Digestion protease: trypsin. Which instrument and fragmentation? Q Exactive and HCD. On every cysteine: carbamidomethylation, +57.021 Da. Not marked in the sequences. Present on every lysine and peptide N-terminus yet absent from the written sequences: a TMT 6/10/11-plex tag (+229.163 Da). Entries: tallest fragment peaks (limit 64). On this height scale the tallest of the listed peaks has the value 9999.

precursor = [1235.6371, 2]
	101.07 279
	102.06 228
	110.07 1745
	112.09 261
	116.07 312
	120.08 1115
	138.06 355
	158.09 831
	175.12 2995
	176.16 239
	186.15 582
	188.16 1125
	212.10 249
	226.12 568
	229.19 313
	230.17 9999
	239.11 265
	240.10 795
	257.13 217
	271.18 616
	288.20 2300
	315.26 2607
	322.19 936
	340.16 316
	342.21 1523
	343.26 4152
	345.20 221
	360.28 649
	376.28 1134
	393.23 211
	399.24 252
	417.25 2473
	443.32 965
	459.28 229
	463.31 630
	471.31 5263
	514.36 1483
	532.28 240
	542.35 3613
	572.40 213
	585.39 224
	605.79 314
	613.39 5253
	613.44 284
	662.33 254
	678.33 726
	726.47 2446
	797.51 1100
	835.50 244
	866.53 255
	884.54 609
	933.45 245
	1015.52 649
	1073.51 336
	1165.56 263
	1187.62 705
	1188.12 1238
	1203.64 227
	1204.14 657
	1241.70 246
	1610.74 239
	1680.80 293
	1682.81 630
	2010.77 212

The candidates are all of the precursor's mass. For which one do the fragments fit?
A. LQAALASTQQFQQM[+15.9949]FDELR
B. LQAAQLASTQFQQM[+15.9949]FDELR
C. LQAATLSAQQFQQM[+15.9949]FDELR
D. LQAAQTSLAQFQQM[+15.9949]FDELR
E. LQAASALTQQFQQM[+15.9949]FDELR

A = LQAALASTQQFQQM[+15.9949]FDELR. Matched b and y ions per candidate: 12 for A, 9 for B, 9 for C, 9 for D and 10 for E.

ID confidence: 99%
Ions assigned: 175.12 = y1; 288.20 = y2; 417.25 = y3; 532.28 = y4; 343.26 = b1; 471.31 = b2; 542.35 = b3; 613.39 = b4; 726.47 = b5; 797.51 = b6; 884.54 = b7; 1241.70 = b10; 158.09 = y1-NH3; 271.18 = y2-NH3; 399.24 = y3-H2O; 1165.56 = y9-CH4SO; 1680.80 = y14-CH4SO; 866.53 = b7-H2O; 315.26 = a1; 443.32 = a2; 514.36 = a3; 585.39 = a4; 1203.64 = precursor-CH4SO++; 257.13 = int. QQ; 101.07 = imm. Q; 102.06 = imm. E; 112.09 = imm. R-NH3; 120.08 = imm. F; 230.17 = cleaved tag